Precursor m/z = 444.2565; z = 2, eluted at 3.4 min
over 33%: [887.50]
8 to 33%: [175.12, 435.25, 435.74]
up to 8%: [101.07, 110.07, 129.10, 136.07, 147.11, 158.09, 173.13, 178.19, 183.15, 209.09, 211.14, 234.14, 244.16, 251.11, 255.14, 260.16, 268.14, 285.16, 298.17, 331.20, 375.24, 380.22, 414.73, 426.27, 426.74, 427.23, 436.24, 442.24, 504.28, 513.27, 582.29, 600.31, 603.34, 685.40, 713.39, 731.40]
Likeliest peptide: QRVESLR
Probability correct: 0.99
Close rivals: nothing close
Modified residues: none | Theoretical neutral mass: 886.4985 Da | Error: -0.0 ppm | Share of listed intensity explained: 71% | Backbone bonds with an ion: 6 of 6 | Order taken from the database: none
Matched peaks:
101.07 a(1)
158.09 y(1)-NH3
175.12 y(1)
268.14 b(2)-NH3
285.16 b(2)
375.24 y(3)
380.22 y(6)(2+)
435.25 precursor-H2O(2+)
435.74 precursor-NH3(2+)
504.28 y(4)
513.27 b(4)
582.29 b(5)-H2O
600.31 b(5)
603.34 y(5)
685.40 a(6)
713.39 b(6)
887.50 precursor

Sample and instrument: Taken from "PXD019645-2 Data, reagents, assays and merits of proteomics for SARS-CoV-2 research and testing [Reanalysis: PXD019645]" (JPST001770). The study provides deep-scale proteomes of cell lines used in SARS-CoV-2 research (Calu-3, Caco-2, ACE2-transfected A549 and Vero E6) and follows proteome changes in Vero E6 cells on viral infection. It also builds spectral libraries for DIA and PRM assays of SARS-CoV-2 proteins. Protease: trypsin. Analysis was carried out on Orbitrap Fusion Lumos.